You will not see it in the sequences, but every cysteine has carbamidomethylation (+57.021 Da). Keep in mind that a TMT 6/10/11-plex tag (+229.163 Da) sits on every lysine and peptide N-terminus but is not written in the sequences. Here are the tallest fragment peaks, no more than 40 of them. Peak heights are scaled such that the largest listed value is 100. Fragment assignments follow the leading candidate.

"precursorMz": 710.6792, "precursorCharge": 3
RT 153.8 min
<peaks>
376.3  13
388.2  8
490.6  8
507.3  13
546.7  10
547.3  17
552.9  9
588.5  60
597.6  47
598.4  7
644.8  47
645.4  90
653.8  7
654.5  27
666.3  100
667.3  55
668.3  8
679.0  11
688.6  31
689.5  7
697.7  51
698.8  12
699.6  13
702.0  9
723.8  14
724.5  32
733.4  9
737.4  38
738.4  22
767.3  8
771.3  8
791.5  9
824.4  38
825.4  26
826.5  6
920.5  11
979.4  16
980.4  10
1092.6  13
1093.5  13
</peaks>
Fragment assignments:
666.3  y5
737.4  y6
824.4  y7
699.6  y12^2+
547.3  b3
733.4  b5
979.4  b7
1092.6  b8
546.7  b8^2+
597.6  b9^2+
653.8  b10^2+
697.7  b11^2+
920.5  y8-NH3
588.5  b9-H2O^2+
644.8  b10-H2O^2+
688.6  b11-H2O^2+
723.8  b12-H2O^2+
667.3  y5 isotope
738.4  y6 isotope
825.4  y7 isotope
980.4  b7 isotope
Ranked matches:
* YPGADMDITLSAPSFCR, very strong, 99%
Chemical formula: C90[13C]4H145N22[15N]O29S2
Calculated mass: 2129.0125 Da
Neutral mass: 2129.016 Da

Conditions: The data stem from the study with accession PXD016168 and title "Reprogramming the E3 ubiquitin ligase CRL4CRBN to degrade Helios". Sample from Homo sapiens. Sample conditions: run type: fraction series; strain: Jurkat; material: cells; health: T-cell acute lymphoblastic leukemia cell line; time: 4 hours; tmt channels: vehicle (DMSO) x3, ALV1 1 µM, ALV2 1 µM; fraction: 3. Protein digestion was performed with trypsin. These are CID spectra acquired on Orbitrap Fusion Lumos. Fragment m/z values are accurate only to about 0.5.